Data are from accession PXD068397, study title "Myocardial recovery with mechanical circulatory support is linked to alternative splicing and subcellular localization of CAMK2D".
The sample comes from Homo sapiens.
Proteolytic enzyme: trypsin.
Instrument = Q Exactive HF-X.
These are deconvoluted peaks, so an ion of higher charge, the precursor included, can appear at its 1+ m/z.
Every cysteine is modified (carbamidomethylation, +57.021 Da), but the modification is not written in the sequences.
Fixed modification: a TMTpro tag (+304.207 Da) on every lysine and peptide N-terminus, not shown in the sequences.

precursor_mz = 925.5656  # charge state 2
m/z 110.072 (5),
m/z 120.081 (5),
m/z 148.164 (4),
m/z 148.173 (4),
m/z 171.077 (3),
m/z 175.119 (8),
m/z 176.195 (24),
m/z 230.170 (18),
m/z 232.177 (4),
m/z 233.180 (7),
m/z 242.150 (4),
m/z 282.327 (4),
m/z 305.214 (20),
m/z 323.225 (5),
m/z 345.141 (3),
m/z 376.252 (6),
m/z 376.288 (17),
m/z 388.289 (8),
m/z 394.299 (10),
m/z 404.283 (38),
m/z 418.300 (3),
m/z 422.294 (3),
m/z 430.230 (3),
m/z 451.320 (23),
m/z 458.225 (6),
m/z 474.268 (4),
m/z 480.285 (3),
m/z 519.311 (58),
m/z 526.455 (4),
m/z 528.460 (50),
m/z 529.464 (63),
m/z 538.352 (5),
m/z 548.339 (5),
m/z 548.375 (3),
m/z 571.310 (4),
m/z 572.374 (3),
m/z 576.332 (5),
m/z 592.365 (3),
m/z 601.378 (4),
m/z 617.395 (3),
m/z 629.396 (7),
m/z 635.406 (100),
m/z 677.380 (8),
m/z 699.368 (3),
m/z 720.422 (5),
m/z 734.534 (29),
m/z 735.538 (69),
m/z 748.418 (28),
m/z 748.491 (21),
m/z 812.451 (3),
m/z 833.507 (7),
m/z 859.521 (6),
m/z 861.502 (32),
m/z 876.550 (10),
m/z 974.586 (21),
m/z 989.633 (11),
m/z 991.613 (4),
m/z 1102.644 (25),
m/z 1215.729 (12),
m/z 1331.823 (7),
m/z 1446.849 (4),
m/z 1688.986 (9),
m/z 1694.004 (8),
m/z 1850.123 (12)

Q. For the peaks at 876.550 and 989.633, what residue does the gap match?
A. Subtraction gives 113.083, which matches the residue mass of leucine or isoleucine (L/I) (113.084).

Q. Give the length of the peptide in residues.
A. 12 residues long.

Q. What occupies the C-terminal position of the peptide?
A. K = lysine.

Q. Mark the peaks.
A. y1 451.320, y2 538.352, y3 635.406, y4 748.491, y5 876.550, y6 989.633, y10 1331.823, y11 1446.849, b1 404.283, b2 519.311, b3 576.332, b4 677.380, b5 748.418, b6 861.502, b7 974.586, b8 1102.644, b9 1215.729, y3-H2O 617.395, y5-NH3 859.521, y9-NH3^2 629.396, a1 376.288, a3 548.339, a5 720.422, a6 833.507, prec 1850.123, int IQ 242.150, int N[Deamidated]GTA 345.141, cleaved tag 305.214

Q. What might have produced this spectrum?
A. VN[Deamidated]GTAIIQLPSK (prob. 99%)